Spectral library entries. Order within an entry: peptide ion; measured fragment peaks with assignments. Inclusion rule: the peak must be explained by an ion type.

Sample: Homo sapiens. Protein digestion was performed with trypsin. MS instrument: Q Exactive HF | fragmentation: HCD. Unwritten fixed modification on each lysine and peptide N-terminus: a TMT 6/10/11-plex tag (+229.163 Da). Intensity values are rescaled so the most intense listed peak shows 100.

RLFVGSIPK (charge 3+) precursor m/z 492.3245
(120.082 | 9) [imm(F)]; (193.640 | 3) [b1(2+)]; (230.171 | 54) [intact tag]; (237.169 | 27) [y2(2+)]; (315.204 | 6) [b3-NH3(2+)]; (323.717 | 5) [b3(2+)]; (359.253 | 15) [y1-NH3]; (376.277 | 36) [y1]; (386.269 | 3) [b1]; (401.762 | 7) [b5(2+)];
(436.273 | 11) [b6-H2O(2+)]; (445.277 | 28) [b6(2+)]; (473.331 | 100) [y2]; (482.331 | 6) [b2-NH3]; (501.820 | 6) [b7(2+)]; (541.346 | 3) [b8-H2O(2+)]; (629.400 | 10) [b3-NH3]; (728.469 | 4) [b4-NH3]; (730.470 | 3) [y5]; (785.494 | 4) [b5-NH3];
(802.519 | 4) [b5]; (861.556 | 8) [a6]; (871.541 | 7) [b6-H2O]; (872.527 | 8) [b6-NH3]; (889.550 | 16) [b6]; (974.640 | 17) [a7]; (1002.636 | 5) [b7]
Certainty: 0.99